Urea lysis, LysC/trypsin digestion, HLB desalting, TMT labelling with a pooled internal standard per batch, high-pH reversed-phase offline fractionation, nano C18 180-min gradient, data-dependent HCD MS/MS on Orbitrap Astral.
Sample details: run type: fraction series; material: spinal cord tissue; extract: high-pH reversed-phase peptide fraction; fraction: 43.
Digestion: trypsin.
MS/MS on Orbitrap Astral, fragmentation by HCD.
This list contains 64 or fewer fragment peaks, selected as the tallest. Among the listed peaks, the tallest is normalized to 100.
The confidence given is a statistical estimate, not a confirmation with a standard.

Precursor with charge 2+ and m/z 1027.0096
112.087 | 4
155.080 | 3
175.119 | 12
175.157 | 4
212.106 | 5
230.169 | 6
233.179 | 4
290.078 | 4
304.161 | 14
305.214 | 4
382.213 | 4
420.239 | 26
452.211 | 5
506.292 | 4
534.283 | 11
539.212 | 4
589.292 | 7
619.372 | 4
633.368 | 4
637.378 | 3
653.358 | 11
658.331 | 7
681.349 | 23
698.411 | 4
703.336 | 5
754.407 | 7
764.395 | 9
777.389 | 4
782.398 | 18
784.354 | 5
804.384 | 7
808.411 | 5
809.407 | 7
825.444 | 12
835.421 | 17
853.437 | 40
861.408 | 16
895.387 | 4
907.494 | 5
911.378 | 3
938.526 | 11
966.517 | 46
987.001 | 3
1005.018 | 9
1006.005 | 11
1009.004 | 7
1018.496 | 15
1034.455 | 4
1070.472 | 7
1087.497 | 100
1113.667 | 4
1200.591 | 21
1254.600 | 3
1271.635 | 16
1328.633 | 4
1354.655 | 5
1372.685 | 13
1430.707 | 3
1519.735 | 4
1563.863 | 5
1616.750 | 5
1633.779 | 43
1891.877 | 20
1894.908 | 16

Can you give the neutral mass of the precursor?
Neutral mass: 2052.005 Da; formula: (m/z − 1.00728) × 2.

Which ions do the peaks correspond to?
1087.50	y10
966.52	b6
1633.78	y15
853.44	b5
420.24	b1
681.35	b3
1200.59	y11
782.40	b4
835.42	b5-H2O
861.41	y8
1018.50	p-NH3++
304.16	y2
825.44	a5
175.12	y1
653.36	a3
534.28	b2
938.53	a6
764.40	b4-H2O
589.29	y5
754.41	a4
804.38	y7
1070.47	y10-NH3
1616.75	y15-NH3
703.34	y6
1354.66	y13-H2O
112.09	imm(R-NH3)
1519.74	y14
506.29	a2
305.21	tag ion
1254.60	y12-NH3

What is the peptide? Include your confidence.
[TMTpro]-DNFTAIPEGTNGVEER
How sure: 99%
Not ruled out: none found

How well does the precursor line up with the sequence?
Theoretical m/z 1027.0115; mass error -1.9 ppm.

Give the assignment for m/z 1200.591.
Assignment for m/z 1200.591: y11, i.e. the last 11 residues (IPEGTNGVEER), charge 1+.

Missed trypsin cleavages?
Missed sites: 0.

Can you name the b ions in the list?
b1, b2, b3, b4, b5 and b6.